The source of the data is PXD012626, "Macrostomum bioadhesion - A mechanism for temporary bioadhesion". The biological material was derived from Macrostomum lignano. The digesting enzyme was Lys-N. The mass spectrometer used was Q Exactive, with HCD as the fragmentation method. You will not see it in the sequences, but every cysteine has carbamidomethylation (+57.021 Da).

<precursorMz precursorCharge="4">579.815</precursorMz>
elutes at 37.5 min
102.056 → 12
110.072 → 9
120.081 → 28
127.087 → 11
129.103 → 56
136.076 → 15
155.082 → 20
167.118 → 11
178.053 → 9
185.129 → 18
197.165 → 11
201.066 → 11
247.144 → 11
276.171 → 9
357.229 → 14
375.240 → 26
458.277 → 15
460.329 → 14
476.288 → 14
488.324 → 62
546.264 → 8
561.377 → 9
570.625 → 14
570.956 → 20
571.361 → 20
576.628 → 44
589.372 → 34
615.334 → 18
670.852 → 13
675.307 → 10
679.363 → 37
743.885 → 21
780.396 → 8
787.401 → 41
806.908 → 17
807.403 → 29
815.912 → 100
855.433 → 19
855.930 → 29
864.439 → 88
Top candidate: KFVITPGSEQIRATIERDGQA [99%]
Chemical formula: C100H166N30O33
Calculated mass: 2315.2234 Da
Intensity explained: 78%
Bonds covered: 11 of 20
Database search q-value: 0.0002
Neutral mass: 2315.231 Da
Ions assigned:
  102.06 imm. E
  120.08 imm. F
  127.09 PG-CO internal
  155.08 PG internal
  247.14 FV internal
  276.17 b2
  357.23 b3-H2O
  375.24 b3
  460.33 a4
  488.32 b4
  546.26 y5
  561.38 a5
  571.36 b5-H2O
  576.63 y16^3+
  589.37 b5
  615.33 y11^2+
  670.85 y12-NH3^2+
  675.31 y6
  679.36 y12^2+
  743.89 y13^2+
  787.40 y14^2+
  806.91 y15-H2O^2+
  807.40 y15-NH3^2+
  815.91 y15^2+
  855.43 y16-H2O^2+
  855.93 y16-NH3^2+
  864.44 y16^2+